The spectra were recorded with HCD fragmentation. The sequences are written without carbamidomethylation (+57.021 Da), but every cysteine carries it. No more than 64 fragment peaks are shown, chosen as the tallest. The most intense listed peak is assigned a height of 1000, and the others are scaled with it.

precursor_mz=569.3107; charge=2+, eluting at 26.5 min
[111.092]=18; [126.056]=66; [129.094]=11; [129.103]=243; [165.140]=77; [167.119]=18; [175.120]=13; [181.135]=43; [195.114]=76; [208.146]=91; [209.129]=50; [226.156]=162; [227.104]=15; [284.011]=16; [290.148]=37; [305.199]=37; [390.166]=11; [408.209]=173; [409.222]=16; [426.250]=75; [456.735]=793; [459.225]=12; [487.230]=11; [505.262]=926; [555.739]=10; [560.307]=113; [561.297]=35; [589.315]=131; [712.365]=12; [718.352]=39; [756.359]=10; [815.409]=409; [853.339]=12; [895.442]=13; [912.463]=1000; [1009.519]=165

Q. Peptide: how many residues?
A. 10 residues long.

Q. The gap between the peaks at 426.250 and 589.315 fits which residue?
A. Taking the difference yields 163.065, in agreement with tyrosine (Y), residue mass 163.063.

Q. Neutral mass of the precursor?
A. In daltons, 1136.607, from (m/z − 1.00728) × 2.

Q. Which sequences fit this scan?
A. KPPPEYPGPR 99%

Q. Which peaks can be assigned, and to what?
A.
internal-PP-CO 167.12
y1 175.12
internal-PP 195.11
b2-H2O 208.15
b2-NH3 209.13
b2 226.16
internal-PE 227.10
b3-H2O 305.20
internal-PEY 390.17
y7^2 408.21
y4-NH3 409.22
y4 426.25
y8^2 456.74
y9^2 505.26
parent-H2O^2 560.31
y5 589.32
b6 712.37
y6 718.35
y7 815.41
y8-NH3 895.44
y8 912.46
y9 1009.52

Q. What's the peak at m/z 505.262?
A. You are looking at y9^2 at m/z 505.262, which corresponds to the last 9 residues (PPPEYPGPR), charge 2+.

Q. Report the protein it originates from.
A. Tyrosine-protein phosphatase non-receptor type 14 (PTPN14, Q15678), residues 747 to 756.

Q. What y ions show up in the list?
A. y1, y4, y5, y6, y7, y8 and y9.

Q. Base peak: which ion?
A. The ion at m/z 912.463 is y8, corresponding to the last 8 residues (PPEYPGPR), charge 1+.